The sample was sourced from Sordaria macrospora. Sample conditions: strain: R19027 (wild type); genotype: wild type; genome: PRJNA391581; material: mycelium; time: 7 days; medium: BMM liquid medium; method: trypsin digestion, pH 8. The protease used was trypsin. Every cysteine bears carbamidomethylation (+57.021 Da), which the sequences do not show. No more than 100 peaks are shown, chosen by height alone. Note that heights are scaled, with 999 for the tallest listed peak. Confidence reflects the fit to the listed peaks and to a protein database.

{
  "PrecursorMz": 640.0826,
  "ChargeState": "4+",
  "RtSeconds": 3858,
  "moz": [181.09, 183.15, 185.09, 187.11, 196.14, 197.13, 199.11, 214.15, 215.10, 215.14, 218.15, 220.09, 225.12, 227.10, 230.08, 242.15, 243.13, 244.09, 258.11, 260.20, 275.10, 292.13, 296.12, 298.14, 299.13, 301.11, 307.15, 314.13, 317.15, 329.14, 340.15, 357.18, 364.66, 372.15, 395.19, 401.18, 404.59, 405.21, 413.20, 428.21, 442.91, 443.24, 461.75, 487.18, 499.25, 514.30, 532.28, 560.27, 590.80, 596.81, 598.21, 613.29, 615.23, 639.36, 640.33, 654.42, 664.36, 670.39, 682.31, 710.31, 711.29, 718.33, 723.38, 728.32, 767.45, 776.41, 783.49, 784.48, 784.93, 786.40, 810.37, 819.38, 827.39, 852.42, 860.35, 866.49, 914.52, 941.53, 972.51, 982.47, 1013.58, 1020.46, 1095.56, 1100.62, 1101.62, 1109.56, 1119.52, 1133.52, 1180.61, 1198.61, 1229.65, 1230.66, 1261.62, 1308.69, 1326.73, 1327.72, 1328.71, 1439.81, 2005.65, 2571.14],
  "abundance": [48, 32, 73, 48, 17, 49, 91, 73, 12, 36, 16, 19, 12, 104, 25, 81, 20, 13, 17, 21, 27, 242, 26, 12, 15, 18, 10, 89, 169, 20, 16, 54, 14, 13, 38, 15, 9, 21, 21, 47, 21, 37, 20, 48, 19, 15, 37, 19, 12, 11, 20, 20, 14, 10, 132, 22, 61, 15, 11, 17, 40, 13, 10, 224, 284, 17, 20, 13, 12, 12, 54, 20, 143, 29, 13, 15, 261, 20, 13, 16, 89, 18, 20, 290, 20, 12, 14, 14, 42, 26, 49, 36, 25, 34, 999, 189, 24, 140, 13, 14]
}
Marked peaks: internal SV 187.11, internal PE-CO 199.11, a2 214.15, internal DV 215.10, y2 218.15, b2-NH3 225.12, internal PE 227.10, internal ND 230.08, b2 242.15, internal QD 244.09, internal DAA 258.11, internal YQ 292.13, internal PES-H2O 296.12, internal AND 301.11, internal PES 314.13, internal NDV 329.14, b3-NH3 340.15, b3 357.18, internal YQI 405.21, internal PESV 413.20, b4 428.21, y12^3+ 442.91, b5 499.25, y5 514.30, internal PESVF 560.27, b6 613.29, y6 670.39, b7-H2O 710.31, b7-NH3 711.29, b7 728.32, y7 767.45, b8-NH3 810.37, b8 827.39, y8 914.52, y9 1013.58, y10 1100.62, y10 iso1 1101.62, y11 1229.65, y12-H2O 1308.69, y12 1326.73, y13 1439.81
What it could be:
  IQDAANDVYQIPESVFPRPQAAK, almost certain, 99%
Mods: none | Molecular formula: C114H177N31O36 | Mass error: +1.6 ppm | Share of listed intensity explained: 69% | Bonds covered: 17 of 22 | Protein match: Probable alpha/beta-glucosidase agdC (SMACR_08332, A0A8S8ZNX0) | Neutral mass: 2556.301 Da